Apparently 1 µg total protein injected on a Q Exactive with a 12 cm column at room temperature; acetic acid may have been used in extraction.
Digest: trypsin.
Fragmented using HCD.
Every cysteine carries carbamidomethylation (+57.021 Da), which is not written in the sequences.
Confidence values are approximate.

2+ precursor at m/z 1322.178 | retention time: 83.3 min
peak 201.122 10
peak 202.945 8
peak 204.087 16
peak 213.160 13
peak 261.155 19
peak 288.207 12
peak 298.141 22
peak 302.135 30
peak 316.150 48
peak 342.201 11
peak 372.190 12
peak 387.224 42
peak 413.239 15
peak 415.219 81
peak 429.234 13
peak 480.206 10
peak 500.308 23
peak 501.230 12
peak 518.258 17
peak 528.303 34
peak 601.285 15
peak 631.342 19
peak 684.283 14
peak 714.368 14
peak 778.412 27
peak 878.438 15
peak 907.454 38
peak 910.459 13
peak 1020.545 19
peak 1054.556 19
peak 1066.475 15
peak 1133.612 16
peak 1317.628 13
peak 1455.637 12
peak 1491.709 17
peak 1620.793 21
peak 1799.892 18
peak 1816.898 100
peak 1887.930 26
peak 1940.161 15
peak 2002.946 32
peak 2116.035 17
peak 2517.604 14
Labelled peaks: y2 +NK 261.155, y4 +QE 518.258, y5 +L 631.342, y6 +F 778.412, y7 +E 907.454, y8 +I 1020.545, y9 +I 1133.612, y13 1620.793, y15 +PV 1816.898, y16 +A 1887.930, y17 +D 2002.946, y18 +I 2116.035, b2 +LS 201.122, b3 +D 316.150, b4 +V 415.219, b5 +I 528.303, y3-H2O 372.190, y4-NH3 501.230, y15-NH3 1799.892, b3-H2O 298.141, a4 387.224, a5 500.308, VI internal 213.160, SDV internal 302.135, IID internal 342.201, IIDA internal 413.239, PVENED internal 684.283
Proposed sequence: LSDVIIDAPVENEDIIEFLQENK
Confidence: 99%
Mods: none
Backbone bonds with an ion: 15 of 22
Measured neutral mass: 2642.341 Da